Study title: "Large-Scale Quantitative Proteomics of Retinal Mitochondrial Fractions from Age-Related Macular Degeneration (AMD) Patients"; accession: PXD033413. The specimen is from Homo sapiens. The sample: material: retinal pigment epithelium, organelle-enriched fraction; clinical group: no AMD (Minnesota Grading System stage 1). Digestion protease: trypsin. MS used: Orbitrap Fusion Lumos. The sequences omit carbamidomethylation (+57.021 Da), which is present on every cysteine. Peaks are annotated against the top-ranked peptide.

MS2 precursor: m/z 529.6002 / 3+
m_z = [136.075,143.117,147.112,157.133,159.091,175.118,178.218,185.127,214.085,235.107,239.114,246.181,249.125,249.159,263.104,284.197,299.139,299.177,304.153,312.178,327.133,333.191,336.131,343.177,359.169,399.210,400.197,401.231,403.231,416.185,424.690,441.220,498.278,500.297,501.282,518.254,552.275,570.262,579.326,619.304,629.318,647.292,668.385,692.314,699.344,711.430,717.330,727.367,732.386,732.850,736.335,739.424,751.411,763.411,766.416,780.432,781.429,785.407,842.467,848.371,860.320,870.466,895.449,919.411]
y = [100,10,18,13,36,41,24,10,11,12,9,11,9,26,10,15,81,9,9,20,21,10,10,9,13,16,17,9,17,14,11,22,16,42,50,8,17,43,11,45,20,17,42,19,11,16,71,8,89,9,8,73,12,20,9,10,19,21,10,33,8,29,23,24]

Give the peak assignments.
y1 175.12
y2 312.18
y3 441.22
y4 570.26
y5 717.33
y5++ 359.17
y6 848.37
y6++ 424.69
y7 919.41
b3 401.23
b4 500.30
b5++ 299.18
b6 668.39
b7 739.42
b8 870.47
a7 711.43
a8 842.47

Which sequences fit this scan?
RPFVPAAMFEEHR
How sure: 99%

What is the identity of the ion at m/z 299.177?
What appears at m/z 299.177 is b5++, namely the first 5 residues (RPFVP), charge 2+.